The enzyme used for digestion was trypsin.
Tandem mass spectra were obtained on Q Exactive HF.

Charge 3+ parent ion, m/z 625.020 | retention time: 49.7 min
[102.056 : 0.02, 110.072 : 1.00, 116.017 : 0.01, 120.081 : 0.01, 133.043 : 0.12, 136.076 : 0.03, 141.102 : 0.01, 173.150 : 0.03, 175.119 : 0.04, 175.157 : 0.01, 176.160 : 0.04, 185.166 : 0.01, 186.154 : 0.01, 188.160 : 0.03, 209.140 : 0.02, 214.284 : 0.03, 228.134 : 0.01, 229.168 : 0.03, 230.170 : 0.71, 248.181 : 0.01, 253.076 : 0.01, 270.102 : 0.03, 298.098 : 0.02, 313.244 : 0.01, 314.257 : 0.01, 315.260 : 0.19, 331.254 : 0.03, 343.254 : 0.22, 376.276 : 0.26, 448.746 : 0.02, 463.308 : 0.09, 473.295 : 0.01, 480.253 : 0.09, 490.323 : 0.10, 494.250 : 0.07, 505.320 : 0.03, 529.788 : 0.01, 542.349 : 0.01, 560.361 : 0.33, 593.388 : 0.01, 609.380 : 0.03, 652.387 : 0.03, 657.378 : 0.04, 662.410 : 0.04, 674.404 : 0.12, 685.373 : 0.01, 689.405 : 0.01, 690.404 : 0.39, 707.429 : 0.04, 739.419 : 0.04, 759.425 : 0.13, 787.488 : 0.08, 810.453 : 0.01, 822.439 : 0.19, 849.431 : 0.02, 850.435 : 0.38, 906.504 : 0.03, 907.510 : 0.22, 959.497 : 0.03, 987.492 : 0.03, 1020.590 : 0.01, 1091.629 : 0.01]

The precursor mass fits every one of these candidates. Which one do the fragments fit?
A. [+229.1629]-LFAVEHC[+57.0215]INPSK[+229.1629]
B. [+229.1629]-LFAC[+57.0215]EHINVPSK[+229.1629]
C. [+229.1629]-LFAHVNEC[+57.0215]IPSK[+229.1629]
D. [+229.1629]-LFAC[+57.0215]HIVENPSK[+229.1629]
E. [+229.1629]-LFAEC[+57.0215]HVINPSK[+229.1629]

Answer: E

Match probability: 99%
Assignments: 102.056 = imm E | 110.072 = imm H | 120.081 = imm F | 133.043 = imm C(cam) | 228.134 = int IN | 230.170 = tag ion | 270.102 = int C[+57.0215]H-CO | 298.098 = int C[+57.0215]H | 315.260 = a1 | 343.254 = b1 | 376.276 = y1 | 463.308 = y2 | 490.323 = b2 | 494.250 = b6²⁺ | 542.349 = y3-H2O | 560.361 = y3 | 657.378 = y4-NH3 | 662.410 = a4 | 674.404 = y4 | 690.404 = b4 | 787.488 = y5 | 822.439 = a5 | 850.435 = b5 | 959.497 = a6 | 987.492 = b6